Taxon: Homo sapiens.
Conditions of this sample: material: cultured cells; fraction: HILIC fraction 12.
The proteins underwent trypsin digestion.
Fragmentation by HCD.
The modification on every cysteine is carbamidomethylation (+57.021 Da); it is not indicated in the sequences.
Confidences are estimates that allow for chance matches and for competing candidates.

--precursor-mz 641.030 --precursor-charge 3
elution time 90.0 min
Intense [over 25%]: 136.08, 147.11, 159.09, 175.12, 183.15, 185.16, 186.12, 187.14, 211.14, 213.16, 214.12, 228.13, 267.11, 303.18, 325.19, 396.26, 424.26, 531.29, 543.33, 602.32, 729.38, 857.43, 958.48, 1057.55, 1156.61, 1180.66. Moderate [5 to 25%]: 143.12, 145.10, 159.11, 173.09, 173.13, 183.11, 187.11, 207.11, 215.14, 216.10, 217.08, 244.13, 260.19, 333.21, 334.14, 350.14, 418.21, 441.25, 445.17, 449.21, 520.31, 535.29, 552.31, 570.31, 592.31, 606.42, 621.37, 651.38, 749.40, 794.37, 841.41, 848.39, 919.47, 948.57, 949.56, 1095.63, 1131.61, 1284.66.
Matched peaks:
* 147.11 = y1 +K
* 333.21 = y3 +SV
* 592.31 = y5 +MQ
* 729.38 = y6 +H
* 857.43 = y7 +Q
* 958.48 = y8 +T
* 1057.55 = y9 +V
* 1156.61 = y10 +V
* 1284.66 = y11 +Q
* 749.40 = y13²⁺ +NV
* 213.16 = b2 +VL
* 520.31 = b5-NH3
* 185.16 = a2
* 325.19 = PLN internal
* 424.26 = PLNV internal
* 441.25 = NVQV internal
* 552.31 = PLNVQ internal
* 651.38 = PLNVQV internal
Peptide: VLPLNVQVVTQHMQSVK as its M+1 isotope, probability 0.90
Modifications: none
Elemental formula: C85H146N24O24S
Cleavages seen: 11 of 16
Taxon: Homo sapiens
Measured neutral mass: 1920.068 Da (M+1 peak)